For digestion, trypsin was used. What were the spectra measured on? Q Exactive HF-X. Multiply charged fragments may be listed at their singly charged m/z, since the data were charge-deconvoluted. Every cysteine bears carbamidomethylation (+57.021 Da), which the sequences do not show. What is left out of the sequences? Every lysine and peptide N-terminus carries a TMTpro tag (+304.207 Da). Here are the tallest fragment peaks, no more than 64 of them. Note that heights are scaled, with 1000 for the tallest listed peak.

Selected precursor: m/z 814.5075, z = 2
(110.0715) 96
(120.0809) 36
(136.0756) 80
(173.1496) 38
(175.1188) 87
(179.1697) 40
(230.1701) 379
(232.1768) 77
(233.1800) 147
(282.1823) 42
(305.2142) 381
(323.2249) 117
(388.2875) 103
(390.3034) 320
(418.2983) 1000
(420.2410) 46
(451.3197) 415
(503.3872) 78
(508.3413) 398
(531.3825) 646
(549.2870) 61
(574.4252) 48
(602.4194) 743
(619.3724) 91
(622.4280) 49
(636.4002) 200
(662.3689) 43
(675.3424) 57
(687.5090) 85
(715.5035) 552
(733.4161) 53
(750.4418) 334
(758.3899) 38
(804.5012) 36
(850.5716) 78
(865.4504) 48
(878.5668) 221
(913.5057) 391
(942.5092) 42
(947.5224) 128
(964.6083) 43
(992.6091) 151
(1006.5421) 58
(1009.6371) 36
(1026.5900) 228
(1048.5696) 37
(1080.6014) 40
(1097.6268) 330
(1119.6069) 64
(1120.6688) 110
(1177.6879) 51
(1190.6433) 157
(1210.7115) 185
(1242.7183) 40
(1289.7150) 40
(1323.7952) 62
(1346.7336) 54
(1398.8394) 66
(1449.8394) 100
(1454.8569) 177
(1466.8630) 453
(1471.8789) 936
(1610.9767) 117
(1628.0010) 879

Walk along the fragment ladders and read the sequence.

Precursor m/z 814.5075 at 2+ works out to 1627.000 Da neutral mass.

y series read C-terminus first; origin at water plus a proton (19.018):
y1 451.3197: +432.3019 = K(+304.21)
y2 508.3413: +57.0216 = G
y3 636.4002: +128.0589 = Q
y4 750.4418: +114.0416 = N
y5 913.5057: +163.0639 = Y
y6 1026.5900: +113.0843 = L/I
y7 1097.6268: +71.0368 = A
y8 1210.7115: +113.0847 = L/I
Whole peptide (MH+) minus the last y ion: 417.30 = L/I with the terminal +304.21

Take a proton (1.007) as the start and read the b series from the N-terminus:
b1 418.2983: +417.2910 = L/I with the terminal +304.21
b2 531.3825: +113.0842 = L/I
b3 602.4194: +71.0369 = A
b4 715.5035: +113.0841 = L/I
b5 878.5668: +163.0633 = Y
b6 992.6091: +114.0423 = N
b7 1120.6688: +128.0597 = Q
b8 1177.6879: +57.0191 = G
From the final b ion to the whole peptide (MH+ minus water): 432.31 = K(+304.21)

The matching sequence is LIALYNQGK, which has a calculated mass of 1626.995 Da. The mass differences alone cannot distinguish L from I.

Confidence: near certain, 99%
Matched peaks: 418.30 [b1], 1628.00 [p], 602.42 [b3], 531.38 [b2], 715.50 [b4], 451.32 [y1], 508.34 [y2], 913.51 [y5], 305.21 [tag ion], 750.44 [y4], 1097.63 [y7], 390.30 [a1], 1026.59 [y6], 878.57 [b5], 636.40 [y3], 1210.71 [y8], 992.61 [b6], 1120.67 [b7], 619.37 [y3-NH3], 687.51 [a4], 136.08 [imm. Y], 850.57 [a5], 503.39 [a2], 733.42 [y4-NH3], 1177.69 [b8], 574.43 [a3], 964.61 [a6], 1080.60 [y7-NH3]